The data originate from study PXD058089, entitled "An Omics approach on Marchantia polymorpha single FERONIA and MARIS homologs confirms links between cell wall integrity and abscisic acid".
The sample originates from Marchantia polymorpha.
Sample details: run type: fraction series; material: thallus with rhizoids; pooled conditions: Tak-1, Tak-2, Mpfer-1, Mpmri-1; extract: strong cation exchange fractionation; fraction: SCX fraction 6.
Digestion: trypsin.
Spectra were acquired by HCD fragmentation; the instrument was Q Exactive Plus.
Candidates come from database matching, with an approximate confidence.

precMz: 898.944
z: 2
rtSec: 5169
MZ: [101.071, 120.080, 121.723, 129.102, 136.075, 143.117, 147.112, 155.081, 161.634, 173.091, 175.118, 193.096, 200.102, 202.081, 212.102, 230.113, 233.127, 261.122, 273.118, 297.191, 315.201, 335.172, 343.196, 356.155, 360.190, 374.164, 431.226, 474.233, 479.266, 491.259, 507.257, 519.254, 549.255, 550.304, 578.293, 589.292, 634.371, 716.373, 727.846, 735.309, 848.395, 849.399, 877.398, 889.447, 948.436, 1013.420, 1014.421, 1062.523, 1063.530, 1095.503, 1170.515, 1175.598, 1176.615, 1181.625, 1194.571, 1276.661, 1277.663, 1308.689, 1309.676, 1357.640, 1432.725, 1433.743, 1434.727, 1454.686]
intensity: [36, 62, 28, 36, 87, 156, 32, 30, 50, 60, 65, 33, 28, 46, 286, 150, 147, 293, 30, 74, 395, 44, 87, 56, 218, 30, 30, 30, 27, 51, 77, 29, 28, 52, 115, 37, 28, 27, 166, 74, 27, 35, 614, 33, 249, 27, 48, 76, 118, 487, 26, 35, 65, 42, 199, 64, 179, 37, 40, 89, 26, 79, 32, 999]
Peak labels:
mz,ion
120.080,imm F
136.075,imm Y
155.081,b2-H2O
173.091,b2
175.118,y1
212.102,b3-H2O
230.113,b3
233.127,int. PY-CO
261.122,int. PY
315.201,a4
343.196,b4
360.190,int. PYV
431.226,int. GIPY
507.257,int. PYVF
578.293,int. PYVFA
727.846,y12^2
877.398,y7
948.436,y8
1095.503,y9
1194.571,y10
1357.640,y11
1454.686,y12
Peptide candidates: {"ATGIPYVFAPC[Carbamidomethyl]IATC[Carbamidomethyl]R": 0.99}
Mods: carbamidomethylation on C11 and carbamidomethylation on C15
Elemental formula: C80H125N21O22S2
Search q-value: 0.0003
Measured neutral mass: 1795.873 Da
Residues the ladder does not order: A1-T2, P10-C15
Likely also present: AAGYGVTILTLGEEASDK (2+, m/z 897.96): y1 147.112, b3 200.102, b6 519.254, y7 735.309, y8 848.395, y10 1062.523, y12 1276.661